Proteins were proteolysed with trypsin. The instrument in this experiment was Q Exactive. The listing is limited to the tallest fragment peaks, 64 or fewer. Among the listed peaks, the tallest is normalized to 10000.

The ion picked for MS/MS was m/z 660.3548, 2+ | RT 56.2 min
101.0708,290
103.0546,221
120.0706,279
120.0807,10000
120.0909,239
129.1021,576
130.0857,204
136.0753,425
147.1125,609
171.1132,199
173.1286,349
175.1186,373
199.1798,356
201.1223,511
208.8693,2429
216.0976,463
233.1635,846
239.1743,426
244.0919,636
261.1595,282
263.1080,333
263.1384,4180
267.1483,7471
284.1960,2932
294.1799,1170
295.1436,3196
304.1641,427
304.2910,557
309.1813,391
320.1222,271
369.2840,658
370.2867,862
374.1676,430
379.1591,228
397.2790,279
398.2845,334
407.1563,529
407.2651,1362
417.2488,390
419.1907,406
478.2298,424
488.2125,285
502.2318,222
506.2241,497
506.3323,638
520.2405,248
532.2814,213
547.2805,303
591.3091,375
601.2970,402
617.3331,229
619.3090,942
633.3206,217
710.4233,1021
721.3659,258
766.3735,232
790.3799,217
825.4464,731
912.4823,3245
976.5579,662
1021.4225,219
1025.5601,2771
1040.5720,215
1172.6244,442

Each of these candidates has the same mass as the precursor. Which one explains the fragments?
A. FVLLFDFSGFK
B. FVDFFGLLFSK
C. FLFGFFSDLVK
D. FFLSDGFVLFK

Candidate D.

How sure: near certain
Fragment ions: imm(F) at 120.0807, y1-H2O at 129.1021, y1-NH3 at 130.0857, y1 at 147.1125, internal-LS-CO at 173.1286, internal-LS at 201.1223, internal-FL-CO at 233.1635, internal-FL at 261.1595, a2 at 267.1483, y2 at 294.1799, b2 at 295.1436, internal-GFV at 304.1641, internal-DGF at 320.1222, internal-SDGF at 407.1563, y3 at 407.2651, internal-GFVL at 417.2488, internal-DGFV at 419.1907, y4 at 506.3323, y6 at 710.4233, y7 at 825.4464, y8 at 912.4823, y9 at 1025.5601, y10 at 1172.6244